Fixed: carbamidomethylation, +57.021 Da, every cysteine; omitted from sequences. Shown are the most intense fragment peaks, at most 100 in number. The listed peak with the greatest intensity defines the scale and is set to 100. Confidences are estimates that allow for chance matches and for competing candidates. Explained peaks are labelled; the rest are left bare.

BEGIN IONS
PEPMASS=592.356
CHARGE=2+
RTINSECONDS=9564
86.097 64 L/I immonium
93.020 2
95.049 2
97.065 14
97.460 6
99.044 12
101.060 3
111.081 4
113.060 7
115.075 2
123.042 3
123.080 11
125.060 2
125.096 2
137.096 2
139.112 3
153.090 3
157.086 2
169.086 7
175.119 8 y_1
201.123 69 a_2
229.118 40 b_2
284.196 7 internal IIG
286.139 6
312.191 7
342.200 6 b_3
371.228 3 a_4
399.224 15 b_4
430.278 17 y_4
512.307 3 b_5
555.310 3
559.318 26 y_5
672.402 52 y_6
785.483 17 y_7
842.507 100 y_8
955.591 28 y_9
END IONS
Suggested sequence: DIIGILEAAIR
How sure: 99%
Close rivals: nothing close
PTMs: none
Formula: C53H94N14O16
Calculated mass: 1182.6972 Da
Intensity explained: 82%
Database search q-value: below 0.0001
Taxon: Chlamydomonas reinhardtii
Precursor neutral mass: 1182.697 Da
Residues whose order the peaks leave open: D1-I2, A8-I10

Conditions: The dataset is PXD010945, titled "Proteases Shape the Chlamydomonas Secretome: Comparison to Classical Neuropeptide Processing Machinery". This one is from Chlamydomonas reinhardtii. The digest was prepared with trypsin. Measurements were performed with Orbitrap Fusion as the instrument.